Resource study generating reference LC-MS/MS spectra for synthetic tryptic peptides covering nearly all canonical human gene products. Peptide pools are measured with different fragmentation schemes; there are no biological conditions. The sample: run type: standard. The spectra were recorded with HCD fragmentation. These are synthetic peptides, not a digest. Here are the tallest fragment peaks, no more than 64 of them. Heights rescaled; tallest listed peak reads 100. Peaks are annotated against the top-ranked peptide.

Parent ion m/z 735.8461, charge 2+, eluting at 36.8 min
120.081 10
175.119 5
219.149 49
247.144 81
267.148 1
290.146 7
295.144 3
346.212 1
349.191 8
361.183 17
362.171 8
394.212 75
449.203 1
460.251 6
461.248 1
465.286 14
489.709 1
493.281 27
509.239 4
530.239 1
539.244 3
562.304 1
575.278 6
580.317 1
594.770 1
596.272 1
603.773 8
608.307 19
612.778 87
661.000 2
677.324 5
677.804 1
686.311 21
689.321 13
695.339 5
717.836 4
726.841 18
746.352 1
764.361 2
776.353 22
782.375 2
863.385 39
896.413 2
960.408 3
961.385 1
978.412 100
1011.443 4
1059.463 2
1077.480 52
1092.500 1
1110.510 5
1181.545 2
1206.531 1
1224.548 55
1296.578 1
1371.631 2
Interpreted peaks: 175.119 [y1+], 290.146 [y2+], 361.183 [y3+], 460.251 [y4+], 575.278 [y5+], 689.321 [y6+], 776.353 [y7+], 863.385 [y8+], 978.412 [y9+], 489.709 [y9++], 1077.480 [y10+], 539.244 [y10++], 1224.548 [y11+], 612.778 [y11++], 686.311 [y12++], 247.144 [b2+], 394.212 [b3+], 493.281 [b4+], 608.307 [b5+], 695.339 [b6+], 782.375 [b7+], 896.413 [b8+], 1011.443 [b9+], 1110.510 [b10+], 1181.545 [b11+], 1296.578 [b12+], 960.408 [y9-H2O+], 961.385 [y9-NH3+], 1059.463 [y10-H2O+], 530.239 [y10-H2O++], 1206.531 [y11-H2O+], 603.773 [y11-H2O++], 677.804 [y12-NH3++], 677.324 [b6-H2O+], 764.361 [b7-H2O+], 1092.500 [b10-H2O+], 219.149 [a2+], 465.286 [a4+], 580.317 [a5+], 726.841 [p-H2O++], 267.148 [internal FF-CO], 295.144 [internal FF], 362.171 [internal FVD], 449.203 [internal FVDS], 509.239 [internal FFVD], 120.081 [imm. F]
Peptide: VFFVDSSNDVADR (secure, 99%)
Modifications: none
Chemical formula: C64H95N17O23
Calculated monoisotopic mass: 1469.6787 Da
Bonds covered: 12 of 12
Residues the ladder does not order: none